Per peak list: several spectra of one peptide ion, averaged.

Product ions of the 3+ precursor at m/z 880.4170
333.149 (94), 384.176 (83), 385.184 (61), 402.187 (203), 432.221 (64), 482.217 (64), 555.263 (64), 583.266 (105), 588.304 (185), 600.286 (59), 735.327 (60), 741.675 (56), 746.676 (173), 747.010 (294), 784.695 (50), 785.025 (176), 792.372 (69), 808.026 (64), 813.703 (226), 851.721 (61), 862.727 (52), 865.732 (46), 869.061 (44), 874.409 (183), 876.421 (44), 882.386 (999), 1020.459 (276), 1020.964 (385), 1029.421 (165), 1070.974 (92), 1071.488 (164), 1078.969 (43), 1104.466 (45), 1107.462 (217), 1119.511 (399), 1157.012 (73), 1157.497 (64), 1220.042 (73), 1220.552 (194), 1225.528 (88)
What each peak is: y5 = 588.30, y10 = 1104.47, y13 2+ +EVH = 735.33, y18 2+ = 1020.46, y19 2+ +T = 1070.97, y20 2+ +P = 1119.51, y21 3+ +N = 784.70, y22 2+ +S = 1220.04, y22 3+ = 813.70, b4 = 402.19, b6 +PT = 600.29, b4-H2O = 384.18, b5-NH3 = 482.22, b6-NH3 = 583.27, parent-H2O 3+ = 874.41, y18 2+ iso1 = 1020.96, y19 2+ iso1 = 1071.49, y22 2+ iso1 = 1220.55
Match: SISNPTPQMTLEVHNDGTEPTQSR [very likely]
Modifications: none; Chemical formula: C108H175N33O42S; Calculated monoisotopic mass: 2638.2293 Da; Matched intensity: 49%; Backbone bonds with an ion: 8 of 23

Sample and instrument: The material is from Zea mays. Which fragmentation method? CID.